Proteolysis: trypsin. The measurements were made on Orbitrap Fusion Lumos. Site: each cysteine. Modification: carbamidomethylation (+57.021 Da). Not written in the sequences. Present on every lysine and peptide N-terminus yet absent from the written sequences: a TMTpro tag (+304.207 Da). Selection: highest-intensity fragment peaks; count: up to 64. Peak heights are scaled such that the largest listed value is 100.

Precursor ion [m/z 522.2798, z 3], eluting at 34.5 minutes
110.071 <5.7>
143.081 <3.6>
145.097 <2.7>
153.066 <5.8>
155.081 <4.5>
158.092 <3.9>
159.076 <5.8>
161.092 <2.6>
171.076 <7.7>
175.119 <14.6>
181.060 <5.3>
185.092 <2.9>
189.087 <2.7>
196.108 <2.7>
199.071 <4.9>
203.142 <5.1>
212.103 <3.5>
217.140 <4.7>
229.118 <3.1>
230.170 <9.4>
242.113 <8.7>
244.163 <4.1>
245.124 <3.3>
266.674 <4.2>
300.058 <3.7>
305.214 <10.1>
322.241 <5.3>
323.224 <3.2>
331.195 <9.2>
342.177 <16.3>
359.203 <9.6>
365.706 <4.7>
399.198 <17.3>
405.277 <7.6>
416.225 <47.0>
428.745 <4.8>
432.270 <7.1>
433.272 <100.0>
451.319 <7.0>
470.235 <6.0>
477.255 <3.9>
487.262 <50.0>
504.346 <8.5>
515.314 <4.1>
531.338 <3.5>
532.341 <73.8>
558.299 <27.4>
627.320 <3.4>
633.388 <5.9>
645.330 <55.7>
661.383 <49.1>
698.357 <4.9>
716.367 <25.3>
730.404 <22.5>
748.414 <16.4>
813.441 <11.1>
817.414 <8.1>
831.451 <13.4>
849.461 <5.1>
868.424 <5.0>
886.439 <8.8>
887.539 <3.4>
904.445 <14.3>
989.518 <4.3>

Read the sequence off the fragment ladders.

In neutral form, the 3+ precursor at m/z 522.2798 has a mass of 1563.818 Da.

y series, reading in from the C-terminus, initial value water plus a proton (19.018):
y1 175.119: +156.101 = R
y3 359.203: +184.084 = perhaps P + S (order unknown)
y4 416.225: +57.022 = G
y5 487.262: +71.037 = A
y6 558.299: +71.037 = A
y7 645.330: +87.031 = S
y8 716.367: +71.037 = A
y9 817.414: +101.047 = T
y10 904.445: +87.031 = S
Taking the last y ion from MH+ leaves 660.38 = a gap of unknown composition

Start at 1.007 (a proton) and follow the b series from the N-terminus:
b1 433.272: +432.265 = Q with the terminal +304.21
b2 532.341: +99.069 = V
b3 661.383: +129.042 = E
b4 748.414: +87.031 = S
b5 849.461: +101.047 = T

Putting the steps together: QVESTASAAG[gap 184.084]R. This is not a full sequence.

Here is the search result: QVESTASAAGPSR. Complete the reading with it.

Gap 184.084 -> PS (184.085)
Total: 1563.818 Da calculated, 1563.818 Da from the precursor.

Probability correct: 0.99
Labelled peaks: 143.081: int AA; 155.081: int GP; 158.092: y1-NH3; 159.076: int AS; 161.092: int ST-CO; 171.076: int ST-H2O; 175.119: y1; 185.092: int PS; 189.087: int ST; 229.118: int VE; 242.113: int GPS; 245.124: y2-NH3; 305.214: whole tag; 342.177: y3-NH3; 359.203: y3; 399.198: y4-NH3; 405.277: a1; 416.225: y4; 433.272: b1; 470.235: y5-NH3; 487.262: y5; 504.346: a2; 515.314: b2-NH3; 532.341: b2; 558.299: y6; 627.320: y7-H2O; 633.388: a3; 645.330: y7; 661.383: b3; 698.357: y8-H2O; 716.367: y8; 730.404: b4-H2O; 748.414: b4; 817.414: y9; 831.451: b5-H2O; 849.461: b5; 886.439: y10-H2O; 904.445: y10; 989.518: b7-H2O